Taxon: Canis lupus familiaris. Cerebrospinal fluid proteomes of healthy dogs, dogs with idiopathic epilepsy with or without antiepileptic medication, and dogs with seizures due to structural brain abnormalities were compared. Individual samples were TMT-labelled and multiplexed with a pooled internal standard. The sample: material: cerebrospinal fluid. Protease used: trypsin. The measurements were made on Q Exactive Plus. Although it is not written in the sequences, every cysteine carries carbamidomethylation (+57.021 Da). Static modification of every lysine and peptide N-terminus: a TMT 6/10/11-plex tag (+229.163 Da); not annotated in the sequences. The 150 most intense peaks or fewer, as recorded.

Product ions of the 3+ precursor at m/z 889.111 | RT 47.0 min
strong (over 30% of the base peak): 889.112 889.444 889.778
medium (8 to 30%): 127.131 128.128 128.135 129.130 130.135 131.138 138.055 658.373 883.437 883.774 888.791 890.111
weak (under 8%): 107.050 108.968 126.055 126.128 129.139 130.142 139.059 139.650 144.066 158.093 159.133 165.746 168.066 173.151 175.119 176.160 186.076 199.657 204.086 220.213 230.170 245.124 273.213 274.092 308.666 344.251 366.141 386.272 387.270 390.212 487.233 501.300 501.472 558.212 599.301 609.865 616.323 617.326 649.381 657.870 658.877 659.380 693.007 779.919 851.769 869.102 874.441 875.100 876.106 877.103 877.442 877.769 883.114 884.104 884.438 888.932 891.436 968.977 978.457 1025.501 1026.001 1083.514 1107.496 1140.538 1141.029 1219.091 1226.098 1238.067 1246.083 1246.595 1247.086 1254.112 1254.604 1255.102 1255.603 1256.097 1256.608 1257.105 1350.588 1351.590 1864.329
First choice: RDDLGKGDNEESTQTGNAGSR
How sure: 0.99
Alternatives: n/a
PTMs: only the fixed ones
Chemical formula: C100[13C]8H179N33[15N]2O43
Calculated mass: 2664.3105 Da
Annotation: 175.119: y1, 390.212: y4, 891.436: y9, 978.457: y10, 1107.496: y11, 1350.588: y13, 968.977: y17++, 1025.501: y18++, 1140.538: y20++, 386.272: b1, 501.300: b2, 616.323: b3, 308.666: b3++, 658.373: b8++, 779.919: b10++, 1246.083: b20++, 158.093: y1-NH3, 245.124: y2-NH3, 487.233: y5-NH3, 599.301: b3-NH3, 883.114: precursor-H2O+++, 883.437: precursor-NH3+++, 889.112: precursor+++, 230.170: tag ion, 126.128: tag reporter, 127.131: tag reporter, 128.128: tag reporter, 128.135: tag reporter, 129.130: tag reporter, 129.139: tag reporter, 130.135: tag reporter, 130.142: tag reporter, 131.138: tag reporter, 617.326: b3 isotope, 658.877: b8++ isotope, 659.380: b8++ 2nd isotope, 883.774: precursor-NH3+++ isotope, 884.104: precursor-NH3+++ 2nd isotope, 884.438: precursor-NH3+++ 3rd isotope, 889.444: precursor+++ isotope, 889.778: precursor+++ 2nd isotope, 890.111: precursor+++ 3rd isotope, 1026.001: y18++ isotope, 1246.595: b20++ isotope, 1247.086: b20++ 2nd isotope, 1351.590: y13 isotope